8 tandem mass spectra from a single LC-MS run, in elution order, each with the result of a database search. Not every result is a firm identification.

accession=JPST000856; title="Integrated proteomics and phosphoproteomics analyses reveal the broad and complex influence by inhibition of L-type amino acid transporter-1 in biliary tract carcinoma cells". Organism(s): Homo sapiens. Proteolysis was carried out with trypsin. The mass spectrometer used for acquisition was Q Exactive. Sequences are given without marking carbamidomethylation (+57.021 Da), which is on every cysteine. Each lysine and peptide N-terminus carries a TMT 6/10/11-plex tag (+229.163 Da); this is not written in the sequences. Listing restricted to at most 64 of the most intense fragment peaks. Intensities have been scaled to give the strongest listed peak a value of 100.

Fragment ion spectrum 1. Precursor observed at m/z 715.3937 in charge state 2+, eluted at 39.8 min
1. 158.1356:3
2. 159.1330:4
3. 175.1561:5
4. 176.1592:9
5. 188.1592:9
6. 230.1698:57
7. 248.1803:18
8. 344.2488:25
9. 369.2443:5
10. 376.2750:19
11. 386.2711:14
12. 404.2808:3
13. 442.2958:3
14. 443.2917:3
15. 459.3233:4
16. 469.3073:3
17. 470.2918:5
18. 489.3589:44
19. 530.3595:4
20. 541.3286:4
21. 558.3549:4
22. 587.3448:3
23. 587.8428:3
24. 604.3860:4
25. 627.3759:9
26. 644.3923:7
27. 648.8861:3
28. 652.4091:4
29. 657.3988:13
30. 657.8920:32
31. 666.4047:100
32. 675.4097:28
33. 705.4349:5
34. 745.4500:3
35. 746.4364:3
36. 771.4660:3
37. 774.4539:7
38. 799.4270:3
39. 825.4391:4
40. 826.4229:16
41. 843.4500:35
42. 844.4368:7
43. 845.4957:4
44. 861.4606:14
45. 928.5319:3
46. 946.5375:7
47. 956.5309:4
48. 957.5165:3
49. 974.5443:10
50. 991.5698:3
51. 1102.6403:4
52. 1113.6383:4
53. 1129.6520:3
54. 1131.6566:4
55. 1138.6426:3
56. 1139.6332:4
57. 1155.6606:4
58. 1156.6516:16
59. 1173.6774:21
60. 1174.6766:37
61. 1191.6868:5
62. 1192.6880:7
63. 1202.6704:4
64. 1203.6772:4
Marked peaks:
y1	376.2750
y2	489.3589
y3	604.3860
y4	705.4349
b1	386.2711
b3	558.3549
y5-H3PO4	774.4539
y6-H3PO4	845.4957
y7-H3PO4	946.5375
b2-H2O	469.3073
b2-NH3	470.2918
b3-NH3	541.3286
b4-H3PO4	627.3759
b6-H3PO4	843.4500
b7-H3PO4	956.5309
a2	459.3233
a3	530.3595
parent-H3PO4^2	666.4047
intact tag	230.1698
Sequence: RTAS[Phospho]TDLK
Reliability: firm, 98%
Other candidates: none
Mass error: -1.0 ppm
Bonds covered: 6 of 7
Protein: Rab11 family-interacting protein 1 (RAB11FIP1, Q6WKZ4)
Organism: Homo sapiens
Precursor neutral mass: 1428.773 Da
Order not shown by the fragments: T2-A3

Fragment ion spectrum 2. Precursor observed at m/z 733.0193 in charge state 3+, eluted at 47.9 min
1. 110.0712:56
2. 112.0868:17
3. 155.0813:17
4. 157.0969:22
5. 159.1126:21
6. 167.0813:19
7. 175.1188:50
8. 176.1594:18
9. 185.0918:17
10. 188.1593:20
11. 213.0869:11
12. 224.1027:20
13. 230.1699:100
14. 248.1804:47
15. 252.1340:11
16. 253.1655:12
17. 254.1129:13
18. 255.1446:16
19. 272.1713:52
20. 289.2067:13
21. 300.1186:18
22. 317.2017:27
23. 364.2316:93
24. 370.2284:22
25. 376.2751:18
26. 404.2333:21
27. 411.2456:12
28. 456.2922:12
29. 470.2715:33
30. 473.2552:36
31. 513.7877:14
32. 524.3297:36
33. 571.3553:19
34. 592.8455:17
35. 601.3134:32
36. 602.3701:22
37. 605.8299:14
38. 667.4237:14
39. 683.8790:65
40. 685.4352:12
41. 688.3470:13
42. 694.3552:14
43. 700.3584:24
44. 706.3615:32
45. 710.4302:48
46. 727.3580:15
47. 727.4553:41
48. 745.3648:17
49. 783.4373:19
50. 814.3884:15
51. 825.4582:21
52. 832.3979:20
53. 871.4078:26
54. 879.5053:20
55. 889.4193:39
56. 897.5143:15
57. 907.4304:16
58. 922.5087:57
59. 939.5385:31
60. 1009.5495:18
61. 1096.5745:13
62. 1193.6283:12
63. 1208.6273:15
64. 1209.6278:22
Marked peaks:
y1	175.1188
y2	272.1713
y6	727.4553
y6^2	364.2316
y8	939.5385
y8^2	470.2715
y9^2	513.7877
y11^2	605.8299
y14^2	706.3615
b1	317.2017
b2	404.2333
y2-NH3	255.1446
y3-NH3	411.2456
y4-NH3	524.3297
y6-NH3	710.4302
y7-NH3	825.4582
y8-NH3	922.5087
y9-NH3	1009.5495
y10-NH3	1096.5745
y11-NH3	1193.6283
b3-H3PO4	473.2552
b4-H3PO4	601.3134
b5-H3PO4	688.3470
b6-H3PO4	745.3648
b7-H3PO4	832.3979
b8-H3PO4	889.4193
a1	289.2067
parent-H3PO4^3	700.3584
internal GP	155.0813
internal PS-CO	157.0969
internal PS-H2O	167.0813
internal PS	185.0918
internal PD	213.0869
internal SPD	300.1186
internal SVLR	456.2922
Imm-R-NH3	112.0868
intact tag	230.1699
Sequence: SSS[Phospho]QSGSGPSSPDSVLRPR
Reliability: tentative, 50%
Other candidates: SSSQS[Phospho]GSGPSSPDSVLRPR (speculative, 25%); SSSQSGS[Phospho]GPSSPDSVLRPR (speculative, 20%)
Same sequence; the site is what is uncertain.
Protein: Leucine-rich repeat and calponin homology domain-containing protein 4 (LRCH4, O75427)
Organism: Homo sapiens
Precursor neutral mass: 2196.036 Da

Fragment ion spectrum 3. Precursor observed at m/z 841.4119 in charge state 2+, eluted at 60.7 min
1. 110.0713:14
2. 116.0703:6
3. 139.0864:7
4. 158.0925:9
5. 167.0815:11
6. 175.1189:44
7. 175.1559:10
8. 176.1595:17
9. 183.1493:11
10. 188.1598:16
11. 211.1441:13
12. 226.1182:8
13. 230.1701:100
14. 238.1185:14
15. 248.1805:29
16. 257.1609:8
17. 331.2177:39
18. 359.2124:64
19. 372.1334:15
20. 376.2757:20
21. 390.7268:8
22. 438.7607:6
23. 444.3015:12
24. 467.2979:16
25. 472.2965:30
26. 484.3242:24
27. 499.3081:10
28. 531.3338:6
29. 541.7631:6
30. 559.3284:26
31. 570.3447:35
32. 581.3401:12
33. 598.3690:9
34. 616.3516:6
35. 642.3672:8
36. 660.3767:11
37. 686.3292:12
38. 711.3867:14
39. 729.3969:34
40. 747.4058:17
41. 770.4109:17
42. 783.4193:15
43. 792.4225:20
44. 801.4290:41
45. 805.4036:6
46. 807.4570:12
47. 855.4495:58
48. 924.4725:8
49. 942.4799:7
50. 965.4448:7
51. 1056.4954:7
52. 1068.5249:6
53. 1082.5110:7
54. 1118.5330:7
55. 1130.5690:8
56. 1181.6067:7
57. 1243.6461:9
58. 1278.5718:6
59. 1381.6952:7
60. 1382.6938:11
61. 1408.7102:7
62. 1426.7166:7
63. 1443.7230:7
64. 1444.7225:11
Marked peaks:
y1	175.1189
y4	484.3242
y5	598.3690
y7	855.4495
b1	359.2124
b2	472.2965
b3	559.3284
b4	660.3767
y1-NH3	158.0925
y2-NH3	257.1609
y4-NH3	467.2979
y5-NH3	581.3401
y8-H3PO4	924.4725
b4-H2O	642.3672
b5-H3PO4	729.3969
a1	331.2177
a2	444.3015
a3	531.3338
parent-H3PO4^2	792.4225
internal PI-CO	183.1493
internal PI	211.1441
internal PCN	372.1334
intact tag	230.1701
Sequence: ELSTS[Phospho]PCNPIVR
Reliability: good, 95%
Other candidates: none
Mass error: -1.0 ppm
Bonds covered: 8 of 11
Protein: Zinc finger protein 106 (ZNF106, Q9H2Y7)
Organism: Homo sapiens
Precursor neutral mass: 1680.809 Da
Order not shown by the fragments: P6-C7, P9-V11

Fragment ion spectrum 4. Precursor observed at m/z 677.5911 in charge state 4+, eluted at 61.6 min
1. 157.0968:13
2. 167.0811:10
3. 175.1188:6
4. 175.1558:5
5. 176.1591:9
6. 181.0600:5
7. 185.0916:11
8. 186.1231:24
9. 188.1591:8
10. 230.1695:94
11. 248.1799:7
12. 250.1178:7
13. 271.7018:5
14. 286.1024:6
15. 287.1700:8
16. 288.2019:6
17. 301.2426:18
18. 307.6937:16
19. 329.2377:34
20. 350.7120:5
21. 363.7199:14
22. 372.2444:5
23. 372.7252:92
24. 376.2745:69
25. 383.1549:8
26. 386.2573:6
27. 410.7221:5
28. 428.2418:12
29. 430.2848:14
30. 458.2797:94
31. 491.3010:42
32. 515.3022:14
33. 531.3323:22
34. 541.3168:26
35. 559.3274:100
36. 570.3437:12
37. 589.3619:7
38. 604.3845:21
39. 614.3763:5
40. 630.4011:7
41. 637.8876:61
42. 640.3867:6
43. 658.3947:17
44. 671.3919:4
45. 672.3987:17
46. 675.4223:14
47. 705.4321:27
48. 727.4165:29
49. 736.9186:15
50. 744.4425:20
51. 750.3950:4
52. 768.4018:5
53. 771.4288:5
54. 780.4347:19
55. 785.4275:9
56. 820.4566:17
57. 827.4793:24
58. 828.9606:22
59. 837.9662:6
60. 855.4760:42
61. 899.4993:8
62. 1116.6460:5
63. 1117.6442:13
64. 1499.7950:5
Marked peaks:
y1	376.2745
y2	491.3010
y3	604.3845
y4	705.4321
y5	820.4566
y6^2	589.3619
y7^2	637.8876
b1	329.2377
b2	458.2797
b3	559.3274
b4	658.3947
y8-H3PO4^2	672.3987
y9-H3PO4^2	736.9186
y10-H3PO4^2	780.4347
y11-H3PO4^2	828.9606
b3-H2O	541.3168
b4-H2O	640.3867
b5-H3PO4	727.4165
b6-H3PO4	855.4760
a1	301.2426
a2	430.2848
a3	531.3323
a4	630.4011
internal PS-CO	157.0968
internal PS-H2O	167.0811
internal PS	185.0916
internal PKD	570.3437
internal PKDT	671.3919
internal PKDTID	899.4993
intact tag	230.1695
Sequence: VETVS[Phospho]QPSES[Phospho]PKDTIDK
Reliability: firm, 99%
Other candidates: none
Mass error: -0.8 ppm
Bonds covered: 11 of 16
Protein: Protein SCAF11 (SCAF11, Q99590)
Organism: Homo sapiens
Precursor neutral mass: 2706.335 Da
Order not shown by the fragments: S5-S10

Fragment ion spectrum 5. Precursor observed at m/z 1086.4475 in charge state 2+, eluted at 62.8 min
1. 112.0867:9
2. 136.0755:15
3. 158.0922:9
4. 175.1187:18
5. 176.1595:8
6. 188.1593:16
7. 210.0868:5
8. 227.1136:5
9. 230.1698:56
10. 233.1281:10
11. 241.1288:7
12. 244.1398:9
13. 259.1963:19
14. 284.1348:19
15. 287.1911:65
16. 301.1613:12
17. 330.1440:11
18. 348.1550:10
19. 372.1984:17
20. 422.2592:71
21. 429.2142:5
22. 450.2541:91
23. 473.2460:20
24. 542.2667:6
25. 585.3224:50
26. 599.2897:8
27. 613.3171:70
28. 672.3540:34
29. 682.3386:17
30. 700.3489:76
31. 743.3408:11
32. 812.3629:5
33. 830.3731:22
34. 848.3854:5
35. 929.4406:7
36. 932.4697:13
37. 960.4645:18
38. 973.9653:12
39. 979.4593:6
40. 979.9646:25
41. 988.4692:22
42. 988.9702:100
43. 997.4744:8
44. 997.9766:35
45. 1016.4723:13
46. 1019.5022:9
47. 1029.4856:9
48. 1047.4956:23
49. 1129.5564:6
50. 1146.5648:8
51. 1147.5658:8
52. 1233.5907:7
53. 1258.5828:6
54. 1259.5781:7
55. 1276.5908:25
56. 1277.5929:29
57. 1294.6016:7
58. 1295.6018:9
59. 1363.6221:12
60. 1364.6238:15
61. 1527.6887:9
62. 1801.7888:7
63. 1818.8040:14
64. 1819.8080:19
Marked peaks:
y1	175.1187
b1	287.1911
b2	450.2541
b3	613.3171
b4	700.3489
b6	960.4645
b7	1047.4956
b8	1146.5648
b9	1233.5907
y1-NH3	158.0922
y2-H3PO4	244.1398
y3-H3PO4	301.1613
y4-H3PO4	372.1984
y5-H3PO4	473.2460
b4-H2O	682.3386
b7-H2O	1029.4856
a1	259.1963
a2	422.2592
a3	585.3224
a4	672.3540
a6	932.4697
a7	1019.5022
internal YSP-H2O	330.1440
internal YSP	348.1550
Imm-R-NH3	112.0867
Imm-Y	136.0755
intact tag	230.1698
b8 iso1	1147.5658
Sequence: GYYSPYSVSGS[Phospho]GSTAGS[Phospho]R
Reliability: tentative, 50%
Other candidates: GYYSPYSVSGSGS[Phospho]TAGS[Phospho]R (tentative, 40%); GYYSPYSVS[Phospho]GSGSTAGS[Phospho]R (speculative, 5%)
Same sequence; the site is what is uncertain.
Protein: Plectin (PLEC, Q15149)
Organism: Homo sapiens
Precursor neutral mass: 2170.880 Da

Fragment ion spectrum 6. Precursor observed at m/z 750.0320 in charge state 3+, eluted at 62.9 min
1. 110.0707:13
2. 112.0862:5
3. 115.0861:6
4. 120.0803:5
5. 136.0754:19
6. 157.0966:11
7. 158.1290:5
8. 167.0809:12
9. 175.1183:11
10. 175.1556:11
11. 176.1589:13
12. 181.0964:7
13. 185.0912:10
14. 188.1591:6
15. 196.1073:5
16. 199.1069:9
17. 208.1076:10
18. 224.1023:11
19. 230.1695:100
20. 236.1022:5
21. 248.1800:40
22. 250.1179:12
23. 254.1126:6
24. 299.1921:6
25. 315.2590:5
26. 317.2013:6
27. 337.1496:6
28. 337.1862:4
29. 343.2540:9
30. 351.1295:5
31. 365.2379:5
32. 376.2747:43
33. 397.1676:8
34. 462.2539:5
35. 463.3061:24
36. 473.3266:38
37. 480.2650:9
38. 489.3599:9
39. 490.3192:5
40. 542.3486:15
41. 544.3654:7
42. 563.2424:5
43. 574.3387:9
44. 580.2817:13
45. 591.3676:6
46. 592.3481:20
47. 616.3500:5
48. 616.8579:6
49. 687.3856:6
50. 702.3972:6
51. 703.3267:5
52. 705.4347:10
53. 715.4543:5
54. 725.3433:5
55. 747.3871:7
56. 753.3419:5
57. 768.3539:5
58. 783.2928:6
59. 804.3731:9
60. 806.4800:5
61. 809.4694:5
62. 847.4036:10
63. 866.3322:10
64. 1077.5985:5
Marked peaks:
y1	376.2747
y2	463.3061
y3	592.3481
y4	705.4347
y5	806.4800
y8	1077.5985
b1	317.2013
b4	703.3267
b5	804.3731
y3-H2O	574.3387
intact tag	230.1695
Sequence: SPCETISS[Phospho]PSSTLESK
Reliability: fair, 65%
Other candidates: SPCETIS[Phospho]SPSSTLESK (speculative, 20%); S[Phospho]PCETISSPSSTLESK (speculative, 5%)
Same sequence; the site is what is uncertain.
Protein: Protein TANC1 (TANC1, Q9C0D5)
Organism: Homo sapiens
Precursor neutral mass: 2247.074 Da

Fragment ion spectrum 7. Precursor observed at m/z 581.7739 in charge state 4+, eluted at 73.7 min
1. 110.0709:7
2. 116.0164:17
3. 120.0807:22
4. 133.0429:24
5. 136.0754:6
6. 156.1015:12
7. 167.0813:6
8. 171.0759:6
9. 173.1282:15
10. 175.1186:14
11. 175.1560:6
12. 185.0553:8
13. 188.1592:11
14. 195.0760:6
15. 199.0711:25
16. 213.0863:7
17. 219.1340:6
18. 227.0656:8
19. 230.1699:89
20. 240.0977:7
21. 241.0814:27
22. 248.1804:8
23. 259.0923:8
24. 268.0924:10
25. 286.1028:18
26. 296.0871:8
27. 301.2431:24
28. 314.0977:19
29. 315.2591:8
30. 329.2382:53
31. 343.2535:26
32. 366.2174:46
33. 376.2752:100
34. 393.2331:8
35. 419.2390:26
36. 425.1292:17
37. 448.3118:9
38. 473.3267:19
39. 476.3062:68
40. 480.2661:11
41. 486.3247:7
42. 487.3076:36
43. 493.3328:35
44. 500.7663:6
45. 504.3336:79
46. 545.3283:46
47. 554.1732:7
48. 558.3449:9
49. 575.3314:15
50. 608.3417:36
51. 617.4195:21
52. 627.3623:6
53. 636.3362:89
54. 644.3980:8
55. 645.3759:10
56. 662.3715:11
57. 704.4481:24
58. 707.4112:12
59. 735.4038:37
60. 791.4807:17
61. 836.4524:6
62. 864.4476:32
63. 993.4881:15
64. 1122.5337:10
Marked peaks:
y1	376.2752
y2	504.3336
y3	617.4195
y4	704.4481
y5	791.4807
b1	329.2382
b2	476.3062
b3	636.3362
b4	735.4038
b5	864.4476
b6	993.4881
b7	1122.5337
y2-H2O	486.3247
y2-NH3	487.3076
a1	301.2431
a2	448.3118
a3	608.3417
a4	707.4112
a5	836.4524
internal EE-H2O	241.0814
internal EE	259.0923
Imm-F	120.0807
Imm-C(cam)	133.0429
intact tag	230.1699
Sequence: VFCVEEEDS[Phospho]ESSLQK
Reliability: good, 95%
Other candidates: none
Mass error: -1.4 ppm
Bonds covered: 12 of 14
Protein: Ribosomal RNA processing protein 1 homolog B (RRP1B, Q14684)
Organism: Homo sapiens
Precursor neutral mass: 2323.066 Da
Order not shown by the fragments: D8-E10

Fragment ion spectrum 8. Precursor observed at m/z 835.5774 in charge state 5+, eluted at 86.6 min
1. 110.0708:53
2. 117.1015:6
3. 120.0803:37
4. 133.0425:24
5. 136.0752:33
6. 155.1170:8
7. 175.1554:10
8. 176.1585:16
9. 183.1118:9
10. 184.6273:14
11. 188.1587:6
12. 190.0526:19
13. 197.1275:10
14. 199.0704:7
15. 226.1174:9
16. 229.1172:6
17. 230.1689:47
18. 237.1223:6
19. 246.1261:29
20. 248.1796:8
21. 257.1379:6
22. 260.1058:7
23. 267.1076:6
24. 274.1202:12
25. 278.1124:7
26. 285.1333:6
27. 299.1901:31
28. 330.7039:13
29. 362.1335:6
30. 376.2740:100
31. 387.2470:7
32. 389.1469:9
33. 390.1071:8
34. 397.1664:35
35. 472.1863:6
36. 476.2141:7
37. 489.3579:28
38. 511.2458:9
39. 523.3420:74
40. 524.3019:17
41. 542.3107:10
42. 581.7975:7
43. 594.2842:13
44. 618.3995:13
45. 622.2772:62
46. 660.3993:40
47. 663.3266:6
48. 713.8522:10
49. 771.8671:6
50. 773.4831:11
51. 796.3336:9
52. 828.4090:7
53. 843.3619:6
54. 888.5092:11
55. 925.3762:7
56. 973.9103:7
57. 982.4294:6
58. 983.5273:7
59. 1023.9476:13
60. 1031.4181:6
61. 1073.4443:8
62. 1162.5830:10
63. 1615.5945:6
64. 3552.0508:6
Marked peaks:
y1	376.2740
y2	523.3420
y3	660.3993
y3^2	330.7039
y4	773.4831
y4^2	387.2470
y5	888.5092
y7	1162.5830
y7^2	581.7975
y8^2	663.3266
y9^2	713.8522
b1	397.1664
b3	622.2772
b2-H2O	476.2141
b3-H3PO4	524.3019
a3	594.2842
internal PV	197.1275
internal PQ	226.1174
internal VE	229.1172
internal CL-CO	246.1261
internal HF-CO	257.1379
internal VC	260.1058
internal EH	267.1076
internal CL	274.1202
internal YN	278.1124
internal HF	285.1333
internal CLD	389.1469
internal NCD	390.1071
Imm-H	110.0708
Imm-F	120.0803
Imm-C(cam)	133.0425
Imm-Y	136.0752
intact tag	230.1689
Sequence: S[Phospho]PQPPVEEEDEHFDDTVVCLDTYNCDLHFK
Reliability: good, 90%
Other candidates: none
Mass error: +1.9 ppm
Bonds covered: 10 of 29
Protein: Heterogeneous nuclear ribonucleoprotein U (HNRNPU, Q00839)
Organism: Homo sapiens
Precursor neutral mass: 4172.851 Da
Order not shown by the fragments: P2-Q3, P4-D21, N24-C25